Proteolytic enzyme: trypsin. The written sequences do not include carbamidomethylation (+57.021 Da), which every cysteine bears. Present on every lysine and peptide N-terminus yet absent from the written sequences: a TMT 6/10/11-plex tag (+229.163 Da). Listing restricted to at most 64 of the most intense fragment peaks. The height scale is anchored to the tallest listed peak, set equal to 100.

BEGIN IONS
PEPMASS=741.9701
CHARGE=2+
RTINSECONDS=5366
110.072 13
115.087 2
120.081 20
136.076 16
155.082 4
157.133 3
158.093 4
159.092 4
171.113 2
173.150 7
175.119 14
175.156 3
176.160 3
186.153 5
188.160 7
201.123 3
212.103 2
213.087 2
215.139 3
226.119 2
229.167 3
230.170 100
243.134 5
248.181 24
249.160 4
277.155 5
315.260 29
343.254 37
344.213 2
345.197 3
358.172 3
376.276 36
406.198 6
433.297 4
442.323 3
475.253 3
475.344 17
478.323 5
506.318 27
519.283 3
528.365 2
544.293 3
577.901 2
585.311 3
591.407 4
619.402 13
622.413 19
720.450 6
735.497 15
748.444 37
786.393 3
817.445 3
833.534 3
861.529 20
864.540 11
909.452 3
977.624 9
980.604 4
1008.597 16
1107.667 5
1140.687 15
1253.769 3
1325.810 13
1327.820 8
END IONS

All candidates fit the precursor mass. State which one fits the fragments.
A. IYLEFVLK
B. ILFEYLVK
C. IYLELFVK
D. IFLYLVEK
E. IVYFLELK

IYLELFVK, listed as C.

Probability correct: 99%
Identified fragments:
imm(F) 120.081
imm(Y) 136.076
internal LE-CO 215.139
tag ion 230.170
internal LE 243.134
internal YL-CO 249.160
internal YL 277.155
a1 315.260
b1 343.254
y1 376.276
internal YLE 406.198
y2 475.344
a2 478.323
b2 506.318
internal YLEL 519.283
a3 591.407
b3 619.402
y3 622.413
a4 720.450
y4 735.497
b4 748.444
a5 833.534
b5 861.529
y5 864.540
y6 977.624
a6 980.604
b6 1008.597
b7 1107.667
y7 1140.687